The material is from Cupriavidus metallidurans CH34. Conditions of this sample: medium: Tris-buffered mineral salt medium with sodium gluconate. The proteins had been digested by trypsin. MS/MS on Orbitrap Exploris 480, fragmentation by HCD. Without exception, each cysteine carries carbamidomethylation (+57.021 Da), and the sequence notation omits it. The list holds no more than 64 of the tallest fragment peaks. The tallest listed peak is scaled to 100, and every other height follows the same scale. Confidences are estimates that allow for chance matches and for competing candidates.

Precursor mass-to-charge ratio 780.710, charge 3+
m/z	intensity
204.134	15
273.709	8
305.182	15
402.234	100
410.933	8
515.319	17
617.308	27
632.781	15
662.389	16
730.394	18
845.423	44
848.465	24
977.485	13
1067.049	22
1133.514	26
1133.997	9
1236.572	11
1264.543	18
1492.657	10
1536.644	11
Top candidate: RPFTDLDCQMVEWFLPTGK, very high, 99%
Modifications: only the fixed ones
Chemical formula: C106H158N26O30S2
Backbone bonds with an ion: 11 of 18
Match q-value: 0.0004
Protein match: Probable GTP-binding protein EngB (engB, Q1LI69)
Residues: 124-142
Measured neutral mass: 2339.108 Da
Order not shown by the fragments: R1-D5, C8-Q9, V11-E12, G18-K19
Marked peaks: 204.134 (y2); 305.182 (y3); 402.234 (y4); 515.319 (y5); 617.308 (b5); 632.781 (b10 2+); 662.389 (y6); 730.394 (b6); 845.423 (b7); 848.465 (y7); 1133.514 (b9); 1264.543 (b10); 1492.657 (b12)